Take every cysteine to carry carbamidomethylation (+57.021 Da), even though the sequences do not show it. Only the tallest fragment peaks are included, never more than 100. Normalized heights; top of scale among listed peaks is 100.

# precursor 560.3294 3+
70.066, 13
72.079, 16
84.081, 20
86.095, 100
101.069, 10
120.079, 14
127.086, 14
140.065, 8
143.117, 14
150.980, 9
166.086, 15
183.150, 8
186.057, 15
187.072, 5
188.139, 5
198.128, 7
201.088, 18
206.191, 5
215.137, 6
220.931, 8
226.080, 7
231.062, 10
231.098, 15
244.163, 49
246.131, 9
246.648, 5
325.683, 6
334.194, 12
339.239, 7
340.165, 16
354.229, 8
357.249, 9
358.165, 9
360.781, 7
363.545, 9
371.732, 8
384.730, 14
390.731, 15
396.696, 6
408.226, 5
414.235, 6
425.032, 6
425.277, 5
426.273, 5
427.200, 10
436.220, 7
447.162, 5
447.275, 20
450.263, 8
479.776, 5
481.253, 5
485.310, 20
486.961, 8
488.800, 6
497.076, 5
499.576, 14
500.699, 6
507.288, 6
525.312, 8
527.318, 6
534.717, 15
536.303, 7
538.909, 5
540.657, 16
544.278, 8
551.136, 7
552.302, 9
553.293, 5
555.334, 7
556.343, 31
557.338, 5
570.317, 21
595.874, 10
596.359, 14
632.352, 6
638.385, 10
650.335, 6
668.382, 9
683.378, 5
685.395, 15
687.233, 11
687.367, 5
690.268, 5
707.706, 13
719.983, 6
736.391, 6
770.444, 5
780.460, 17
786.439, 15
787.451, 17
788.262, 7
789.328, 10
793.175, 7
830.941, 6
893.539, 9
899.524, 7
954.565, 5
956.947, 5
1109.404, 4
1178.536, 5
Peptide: EGK[Carbamyl]LVPLLTEAGALPK (confidence 70%) / [Carbamyl]-EGKLVPLLTEAGALPK (confidence 15%)
Protein: Glutaredoxin (X2C0H0) | Neutral mass: 1677.966 Da
Interpreted peaks (first sequence):
- L/I immonium, 86.095
- y2+, 244.163
- y6+, 556.343
- b5+, 570.317
- b8++, 447.275
- K-NH3 immonium, 84.081
- y5+, 485.310
- internal EA, 201.088
- b7+, 780.460
- b3-H2O+, 340.165
- V immonium, 72.079
- y8+, 786.439
- b7++, 390.731
- y7+, 685.395
- internal TE, 231.098
- y12-NH3++, 596.359
- P immonium, 70.066
- b6++, 334.194
- b8+, 893.539
- b3+, 358.165
- y3+, 357.249
- y9++, 450.263
- y9+, 899.524
- y11++, 555.334
- y3-H2O+, 339.239
- b6-NH3++, 325.683
- internal LT, 215.137
- b9-H2O++, 488.800
- b5-NH3+, 553.293
- internal PLLT, 425.277
- b2+, 187.072

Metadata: Sample from Morus alba. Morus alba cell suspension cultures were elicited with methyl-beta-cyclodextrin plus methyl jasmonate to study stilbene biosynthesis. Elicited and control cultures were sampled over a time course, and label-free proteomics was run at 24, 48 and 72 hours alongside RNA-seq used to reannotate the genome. Sample conditions: material: suspension culture cells; extract: total protein, phenol extraction, tryptic digest. Protein cleavage by trypsin. Fragmentation by CID; spectra measured on 6550 iFunnel Q-TOF LC/MS.